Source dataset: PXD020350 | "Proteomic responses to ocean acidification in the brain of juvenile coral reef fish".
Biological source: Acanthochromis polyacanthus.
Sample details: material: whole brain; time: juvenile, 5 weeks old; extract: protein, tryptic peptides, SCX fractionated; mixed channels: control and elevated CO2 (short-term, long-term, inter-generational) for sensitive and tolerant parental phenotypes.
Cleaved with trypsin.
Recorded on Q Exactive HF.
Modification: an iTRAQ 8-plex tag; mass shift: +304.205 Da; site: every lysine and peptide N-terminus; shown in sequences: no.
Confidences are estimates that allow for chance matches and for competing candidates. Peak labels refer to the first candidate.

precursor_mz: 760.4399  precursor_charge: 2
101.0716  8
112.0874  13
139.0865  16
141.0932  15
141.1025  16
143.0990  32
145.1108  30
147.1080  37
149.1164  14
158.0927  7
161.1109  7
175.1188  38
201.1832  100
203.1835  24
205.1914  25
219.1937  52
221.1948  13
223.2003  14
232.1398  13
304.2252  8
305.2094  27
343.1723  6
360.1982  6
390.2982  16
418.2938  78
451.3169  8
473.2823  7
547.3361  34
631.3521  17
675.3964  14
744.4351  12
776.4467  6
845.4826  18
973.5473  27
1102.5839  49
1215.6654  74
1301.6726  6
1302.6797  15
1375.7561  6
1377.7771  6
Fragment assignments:
101.07: immonium Q
112.09: immonium R-NH3
158.09: y(1)-NH3
175.12: y(1)
232.14: y(2)
305.21: cleaved tag
343.17: y(3)-NH3
360.20: y(3)
390.30: a(1)
418.29: b(1)
473.28: y(4)
547.34: b(2)
631.35: y(6)
675.40: b(3)
744.44: y(7)
776.45: b(4)
845.48: y(8)
973.55: y(9)
1102.58: y(10)
Proposed peptide: LEQTLSALQGR
Assignment confidence: high
Calculated monoisotopic mass: 1518.8673 Da; Explained intensity: 43%; Cleavages seen: 9 of 10; Precursor neutral mass: 1518.865 Da; Residues whose order the peaks leave open: S6-A7